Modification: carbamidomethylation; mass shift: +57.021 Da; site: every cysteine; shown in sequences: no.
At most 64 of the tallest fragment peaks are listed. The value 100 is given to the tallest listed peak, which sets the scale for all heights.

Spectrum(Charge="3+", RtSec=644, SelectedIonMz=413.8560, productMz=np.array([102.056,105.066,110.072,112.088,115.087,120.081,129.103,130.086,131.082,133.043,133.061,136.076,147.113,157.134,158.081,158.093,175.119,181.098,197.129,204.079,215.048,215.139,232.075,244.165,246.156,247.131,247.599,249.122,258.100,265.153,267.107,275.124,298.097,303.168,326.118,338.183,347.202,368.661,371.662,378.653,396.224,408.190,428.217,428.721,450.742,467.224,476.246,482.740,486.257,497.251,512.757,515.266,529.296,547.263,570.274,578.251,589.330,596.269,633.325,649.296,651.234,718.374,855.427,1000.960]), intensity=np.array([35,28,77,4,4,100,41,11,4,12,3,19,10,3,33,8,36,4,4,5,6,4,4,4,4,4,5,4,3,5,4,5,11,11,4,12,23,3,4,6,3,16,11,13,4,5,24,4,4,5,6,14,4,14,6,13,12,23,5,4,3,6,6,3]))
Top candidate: SCHHELETAR
ID confidence: 99%
Chemical formula: C49H78N18O18S
Precursor mass error: -0.0 ppm
Bonds covered: 7 of 9
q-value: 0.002
Peptide ends: one end was not made by the enzyme
Residues the ladder does not order: S1-H3
Labelled peaks:
  175.119 y1
  246.156 y2
  347.202 y3
  476.246 y4
  589.330 y5
  718.374 y6
  855.427 y7
  428.217 y7(2+)
  651.234 b5
  326.118 b5(2+)
  158.093 y1-NH3
  102.056 imm E
  110.072 imm H
  112.088 imm R-NH3
  133.043 imm C(cam)

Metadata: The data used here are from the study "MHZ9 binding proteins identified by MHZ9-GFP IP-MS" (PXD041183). The material is from Oryza sativa. Cleaved with trypsin. MS/MS acquired on Q Exactive.